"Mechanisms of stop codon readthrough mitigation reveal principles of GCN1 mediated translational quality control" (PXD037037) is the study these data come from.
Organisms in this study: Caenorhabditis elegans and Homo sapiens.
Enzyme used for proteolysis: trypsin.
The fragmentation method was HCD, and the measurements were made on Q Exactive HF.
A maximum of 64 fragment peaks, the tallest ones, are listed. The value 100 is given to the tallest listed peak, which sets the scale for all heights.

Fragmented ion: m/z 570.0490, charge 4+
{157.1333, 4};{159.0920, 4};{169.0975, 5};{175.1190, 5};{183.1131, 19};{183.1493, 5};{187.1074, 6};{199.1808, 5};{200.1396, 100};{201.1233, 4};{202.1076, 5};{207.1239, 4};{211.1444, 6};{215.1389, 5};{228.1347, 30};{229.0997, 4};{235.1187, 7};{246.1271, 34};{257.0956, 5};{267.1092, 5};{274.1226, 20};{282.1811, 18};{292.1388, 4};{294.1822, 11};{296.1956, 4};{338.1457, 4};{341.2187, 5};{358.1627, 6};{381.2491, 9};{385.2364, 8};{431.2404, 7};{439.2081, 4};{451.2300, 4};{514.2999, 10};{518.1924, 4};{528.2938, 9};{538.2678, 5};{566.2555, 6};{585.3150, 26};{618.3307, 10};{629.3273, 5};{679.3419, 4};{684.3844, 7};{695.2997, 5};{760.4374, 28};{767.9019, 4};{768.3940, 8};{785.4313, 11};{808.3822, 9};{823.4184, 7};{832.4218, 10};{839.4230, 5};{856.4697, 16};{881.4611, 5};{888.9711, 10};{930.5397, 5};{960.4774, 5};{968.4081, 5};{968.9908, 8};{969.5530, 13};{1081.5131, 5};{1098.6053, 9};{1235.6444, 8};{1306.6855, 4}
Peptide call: NIIC[Carbamidomethyl]LEDLAHEIATVGPHFK (99%)
Modifications: carbamidomethylation on C4 | Elemental formula: C102H161N27O30S | Calculated monoisotopic mass: 2276.1623 Da | Bonds covered: 16 of 19 | From protein: Large ribosomal subunit protein uL30 (rpl-7, O01802) | Protein positions: 179-198 | Organism: Caenorhabditis elegans | Observed mass: 2276.167 Da | Residues whose order the peaks leave open: N1-I2, D7-L8, F19-K20
Labelled peaks: 183.1131 is internal-TV-18; 200.1396 is a2; 201.1233 is internal-TV; 207.1239 is internal-PH-28; 228.1347 is b2; 235.1187 is internal-PH; 246.1271 is internal-IC[Carbamidomethyl]-28; 267.1092 is internal-HE; 274.1226 is internal-IC[Carbamidomethyl]; 292.1388 is internal-GPH; 294.1822 is y2; 338.1457 is internal-AHE; 341.2187 is b3; 358.1627 is internal-LED; 431.2404 is y3; 439.2081 is internal-GPHF; 451.2300 is internal-LAHE; 518.1924 is internal-C[Carbamidomethyl]LED; 528.2938 is y4; 585.3150 is y5; 618.3307 is y11(2+); 684.3844 is y6; 767.9019 is y14(2+); 785.4313 is y7; 823.4184 is y15-18(2+); 832.4218 is y15(2+); 856.4697 is y8; 888.9711 is y16(2+); 960.4774 is y17-17(2+); 968.9908 is y17(2+); 969.5530 is y9; 1098.6053 is y10; 1235.6444 is y11; 1306.6855 is y12